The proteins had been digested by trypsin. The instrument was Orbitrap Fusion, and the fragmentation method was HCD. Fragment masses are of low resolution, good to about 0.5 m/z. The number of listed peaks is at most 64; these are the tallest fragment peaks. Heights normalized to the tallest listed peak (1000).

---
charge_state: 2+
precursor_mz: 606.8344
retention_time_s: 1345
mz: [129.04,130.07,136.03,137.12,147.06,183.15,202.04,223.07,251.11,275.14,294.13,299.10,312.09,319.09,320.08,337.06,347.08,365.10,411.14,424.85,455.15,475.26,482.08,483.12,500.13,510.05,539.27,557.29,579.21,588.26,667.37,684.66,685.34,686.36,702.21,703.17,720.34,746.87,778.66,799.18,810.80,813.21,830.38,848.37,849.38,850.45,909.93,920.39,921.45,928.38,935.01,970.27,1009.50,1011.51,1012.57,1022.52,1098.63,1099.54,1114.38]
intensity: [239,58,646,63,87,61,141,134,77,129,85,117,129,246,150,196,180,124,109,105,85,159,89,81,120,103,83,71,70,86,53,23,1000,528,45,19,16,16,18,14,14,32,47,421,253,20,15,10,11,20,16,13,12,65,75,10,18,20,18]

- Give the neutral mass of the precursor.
  The expression (m/z − 1.00728) × 2 evaluates to 1211.654 Da.

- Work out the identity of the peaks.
  685.34	y6
136.03	imm(Y)
686.36	y6 isotope
848.37	y7
849.38	y7 isotope
129.04	y1-H2O
337.06	a4
347.08	b4-H2O
475.26	y4
202.04	b3
275.14	y2
365.10	b4
500.13	a5
424.85	y7++
510.05	b5-H2O
147.06	y1
588.26	y5
1011.51	y8
667.37	y6-H2O
830.38	y7-H2O
920.39	b9-H2O

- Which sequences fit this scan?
  GGSYYPITVKK
Match probability: 0.99

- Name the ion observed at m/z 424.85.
  It is y7++ at m/z 424.85: the last 7 residues (YPITVKK), charge 2+.